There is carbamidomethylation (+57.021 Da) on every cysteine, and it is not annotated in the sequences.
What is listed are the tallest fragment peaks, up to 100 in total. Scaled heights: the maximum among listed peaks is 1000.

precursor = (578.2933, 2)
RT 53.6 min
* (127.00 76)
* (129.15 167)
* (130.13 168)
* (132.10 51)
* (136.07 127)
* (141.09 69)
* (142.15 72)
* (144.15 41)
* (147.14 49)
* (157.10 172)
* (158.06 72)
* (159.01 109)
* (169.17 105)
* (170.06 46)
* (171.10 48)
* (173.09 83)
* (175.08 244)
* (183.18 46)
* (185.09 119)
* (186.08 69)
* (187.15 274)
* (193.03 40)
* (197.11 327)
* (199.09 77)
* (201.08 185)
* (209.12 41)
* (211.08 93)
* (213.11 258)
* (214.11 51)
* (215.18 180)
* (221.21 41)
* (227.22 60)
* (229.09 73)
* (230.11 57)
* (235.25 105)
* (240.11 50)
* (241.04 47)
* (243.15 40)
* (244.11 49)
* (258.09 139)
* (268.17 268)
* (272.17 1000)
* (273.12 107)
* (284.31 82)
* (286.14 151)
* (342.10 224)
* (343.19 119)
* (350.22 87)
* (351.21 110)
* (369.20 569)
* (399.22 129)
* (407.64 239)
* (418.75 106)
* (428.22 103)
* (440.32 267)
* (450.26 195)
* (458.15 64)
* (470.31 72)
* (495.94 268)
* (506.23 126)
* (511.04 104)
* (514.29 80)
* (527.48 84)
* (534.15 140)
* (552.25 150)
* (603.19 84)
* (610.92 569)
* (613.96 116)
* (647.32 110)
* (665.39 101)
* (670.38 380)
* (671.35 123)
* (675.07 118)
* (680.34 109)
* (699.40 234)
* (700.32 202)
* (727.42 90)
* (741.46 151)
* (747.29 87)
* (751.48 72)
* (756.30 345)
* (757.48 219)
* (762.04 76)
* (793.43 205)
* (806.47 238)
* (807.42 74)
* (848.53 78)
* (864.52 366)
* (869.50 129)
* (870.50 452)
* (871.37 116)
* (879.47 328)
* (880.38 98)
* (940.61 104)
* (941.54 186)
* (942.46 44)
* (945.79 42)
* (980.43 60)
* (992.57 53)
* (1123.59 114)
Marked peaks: 175.08 (y1+) | 272.17 (y2+) | 670.38 (y5+) | 741.46 (y6+) | 870.50 (y7+) | 941.54 (y8+) | 215.18 (b2+) | 286.14 (b3+) | 157.10 (y1-H2O+) | 369.20 (y3-H2O+) | 197.11 (b2-H2O+) | 268.17 (b3-H2O+) | 751.48 (b7-H2O+) | 187.15 (a2+) | 258.09 (a3+) | 159.01 (imm W) | 671.35 (y5+ isotope) | 871.37 (y7+ isotope) | 942.46 (y8+ isotope)
First choice: LTAEAPWDPR
Certainty: very high
Mods: none; Theoretical neutral mass: 1154.5720 Da; Matched intensity: 33%; Backbone bonds with an ion: 6 of 9; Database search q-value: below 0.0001; Measured neutral mass: 1154.572 Da; Order taken from the database: L1-T2, P6-D8

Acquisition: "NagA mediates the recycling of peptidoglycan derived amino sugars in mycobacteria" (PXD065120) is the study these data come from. The sample derives from Mycolicibacterium smegmatis. Conditions of this sample: material: whole cells; medium: Middlebrook 7H9; time: mid-exponential phase (OD600 0.8); genotype: wild type. enzyme=trypsin. Spectra were acquired on Orbitrap Fusion. Low-resolution MS/MS; allow 0.5 m/z on fragment masses.